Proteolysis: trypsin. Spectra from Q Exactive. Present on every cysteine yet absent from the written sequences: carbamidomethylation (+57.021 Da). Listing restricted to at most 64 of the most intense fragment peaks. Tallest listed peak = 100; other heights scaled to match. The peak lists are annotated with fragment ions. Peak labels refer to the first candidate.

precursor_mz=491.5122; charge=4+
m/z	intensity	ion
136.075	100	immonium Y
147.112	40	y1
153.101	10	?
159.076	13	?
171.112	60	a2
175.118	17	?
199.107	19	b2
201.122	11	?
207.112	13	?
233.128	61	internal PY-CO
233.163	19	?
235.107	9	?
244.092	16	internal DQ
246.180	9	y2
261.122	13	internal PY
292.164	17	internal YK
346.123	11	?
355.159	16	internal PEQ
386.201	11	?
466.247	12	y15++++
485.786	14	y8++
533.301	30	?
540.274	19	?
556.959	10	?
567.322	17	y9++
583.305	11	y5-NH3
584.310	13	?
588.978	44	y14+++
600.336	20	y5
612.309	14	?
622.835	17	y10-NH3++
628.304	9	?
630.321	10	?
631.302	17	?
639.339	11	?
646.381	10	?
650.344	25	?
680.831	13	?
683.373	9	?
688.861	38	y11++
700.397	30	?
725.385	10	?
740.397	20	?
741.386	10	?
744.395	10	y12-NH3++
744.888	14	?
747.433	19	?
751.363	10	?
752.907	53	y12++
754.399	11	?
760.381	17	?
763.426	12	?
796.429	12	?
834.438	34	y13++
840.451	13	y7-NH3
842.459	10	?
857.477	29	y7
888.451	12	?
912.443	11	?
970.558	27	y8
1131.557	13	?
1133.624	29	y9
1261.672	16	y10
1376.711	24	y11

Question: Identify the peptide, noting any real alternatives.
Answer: TPPYKDQYITRPEQVK [0.99]